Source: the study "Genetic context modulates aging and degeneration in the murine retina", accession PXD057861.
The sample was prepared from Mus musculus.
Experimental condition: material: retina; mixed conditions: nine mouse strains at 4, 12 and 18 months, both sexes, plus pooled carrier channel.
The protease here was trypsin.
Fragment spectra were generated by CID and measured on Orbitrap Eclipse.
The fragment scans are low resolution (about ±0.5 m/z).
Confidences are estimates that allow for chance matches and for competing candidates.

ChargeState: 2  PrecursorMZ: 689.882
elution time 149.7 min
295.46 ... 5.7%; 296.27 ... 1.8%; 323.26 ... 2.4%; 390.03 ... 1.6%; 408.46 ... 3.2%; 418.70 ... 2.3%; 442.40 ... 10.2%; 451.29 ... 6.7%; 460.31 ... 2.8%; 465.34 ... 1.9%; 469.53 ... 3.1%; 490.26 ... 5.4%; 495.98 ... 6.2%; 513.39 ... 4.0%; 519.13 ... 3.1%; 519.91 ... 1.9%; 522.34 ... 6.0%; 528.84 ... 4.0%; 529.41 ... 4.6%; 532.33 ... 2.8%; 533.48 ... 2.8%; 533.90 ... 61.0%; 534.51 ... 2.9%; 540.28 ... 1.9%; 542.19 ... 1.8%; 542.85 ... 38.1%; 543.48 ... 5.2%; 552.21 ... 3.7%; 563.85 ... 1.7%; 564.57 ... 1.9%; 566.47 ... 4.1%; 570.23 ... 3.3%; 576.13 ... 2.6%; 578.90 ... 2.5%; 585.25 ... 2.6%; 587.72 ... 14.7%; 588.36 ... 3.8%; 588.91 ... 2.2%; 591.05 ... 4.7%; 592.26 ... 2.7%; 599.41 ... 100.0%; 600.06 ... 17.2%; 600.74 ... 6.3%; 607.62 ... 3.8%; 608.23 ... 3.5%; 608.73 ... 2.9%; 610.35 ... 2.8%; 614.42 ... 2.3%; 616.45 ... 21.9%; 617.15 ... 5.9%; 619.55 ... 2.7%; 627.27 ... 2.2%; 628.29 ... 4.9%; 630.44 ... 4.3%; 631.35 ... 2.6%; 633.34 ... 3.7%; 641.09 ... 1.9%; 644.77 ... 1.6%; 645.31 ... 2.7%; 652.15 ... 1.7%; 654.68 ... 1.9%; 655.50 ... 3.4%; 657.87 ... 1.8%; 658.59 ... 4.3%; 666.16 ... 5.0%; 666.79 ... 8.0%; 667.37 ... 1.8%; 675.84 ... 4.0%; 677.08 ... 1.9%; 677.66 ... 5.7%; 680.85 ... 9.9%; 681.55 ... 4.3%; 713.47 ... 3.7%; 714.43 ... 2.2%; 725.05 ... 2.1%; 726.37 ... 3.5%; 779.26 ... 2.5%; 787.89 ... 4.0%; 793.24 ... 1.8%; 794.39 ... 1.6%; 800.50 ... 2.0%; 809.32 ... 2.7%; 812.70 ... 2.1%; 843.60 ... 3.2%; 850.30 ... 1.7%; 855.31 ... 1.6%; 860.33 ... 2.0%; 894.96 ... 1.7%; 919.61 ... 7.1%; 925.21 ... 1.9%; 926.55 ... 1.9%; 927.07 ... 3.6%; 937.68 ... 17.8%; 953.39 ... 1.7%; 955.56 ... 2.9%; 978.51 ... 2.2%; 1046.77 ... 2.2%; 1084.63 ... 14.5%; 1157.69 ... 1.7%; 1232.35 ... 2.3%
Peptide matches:
- (+304.21)-DVFLGTFLY: 0.80
Observed mass: 1377.749 Da
Interpreted peaks:
  295.46 y2
  442.40 y3
  543.48 y4
  666.79 b3
  680.85 precursor-18^2
  713.47 y6
  714.43 y6+i
  919.61 b6-18
  937.68 b6
  1084.63 b7